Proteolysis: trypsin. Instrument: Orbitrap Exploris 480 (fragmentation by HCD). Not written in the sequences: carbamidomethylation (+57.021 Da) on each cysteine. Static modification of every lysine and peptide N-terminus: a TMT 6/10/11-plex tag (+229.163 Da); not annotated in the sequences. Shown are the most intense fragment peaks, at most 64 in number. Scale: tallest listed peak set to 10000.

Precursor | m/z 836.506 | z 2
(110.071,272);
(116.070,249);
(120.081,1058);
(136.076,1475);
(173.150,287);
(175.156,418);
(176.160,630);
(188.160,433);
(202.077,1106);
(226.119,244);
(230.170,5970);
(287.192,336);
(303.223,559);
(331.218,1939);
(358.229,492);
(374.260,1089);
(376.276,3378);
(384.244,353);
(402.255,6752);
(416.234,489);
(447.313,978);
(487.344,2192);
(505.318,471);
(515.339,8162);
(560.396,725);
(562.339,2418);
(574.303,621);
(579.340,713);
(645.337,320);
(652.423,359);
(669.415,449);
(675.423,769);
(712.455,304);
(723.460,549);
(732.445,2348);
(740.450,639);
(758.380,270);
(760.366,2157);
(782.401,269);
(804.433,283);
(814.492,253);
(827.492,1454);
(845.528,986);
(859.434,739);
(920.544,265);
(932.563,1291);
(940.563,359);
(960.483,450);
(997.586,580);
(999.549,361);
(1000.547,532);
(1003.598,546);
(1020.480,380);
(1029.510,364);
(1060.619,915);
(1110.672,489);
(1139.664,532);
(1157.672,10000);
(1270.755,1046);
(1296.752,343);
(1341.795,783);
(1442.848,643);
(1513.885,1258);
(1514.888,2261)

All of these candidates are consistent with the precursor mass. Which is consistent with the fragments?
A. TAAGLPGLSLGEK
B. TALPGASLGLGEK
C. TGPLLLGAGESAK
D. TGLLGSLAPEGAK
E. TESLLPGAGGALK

Candidate B. The matched b and y ions number 13 for A, 21 for B, 5 for C, 5 for D and 5 for E.

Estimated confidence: 99%
Explained peaks: 1157.672 y10, 515.339 b3, 402.255 b2, 230.170 intact tag, 376.276 y1, 562.339 y3, 732.445 y5, 487.344 a3, 331.218 b1, 932.563 y7, 374.260 a2, 1270.755 y11, 845.528 y6, 1060.619 y9, 1341.795 y12, 675.423 y4, 579.340 y10(2+), 740.450 b6, 997.586 b9, 303.223 a1, 1003.598 y8, 1139.664 y10-18, 1110.672 b10, 505.318 y2, 669.415 b5, 940.563 b8, 384.244 b2-18, 712.455 a6, 226.119 int(PGA)